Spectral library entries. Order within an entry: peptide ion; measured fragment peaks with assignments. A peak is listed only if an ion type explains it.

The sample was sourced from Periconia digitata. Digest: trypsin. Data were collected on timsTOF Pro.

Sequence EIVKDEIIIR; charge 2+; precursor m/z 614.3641
m/z 493.30 I 2 (y8^2+)
m/z 514.36 I 3 (y4)
m/z 585.32 I 3 (b5)
m/z 643.41 I 5 (y5)
m/z 714.37 I 1 (b6)
m/z 758.43 I 14 (y6)
m/z 886.53 I 20 (y7)
m/z 985.59 I 7 (y8)
m/z 1227.71 I 100 (precursor)
Estimated confidence: 0.99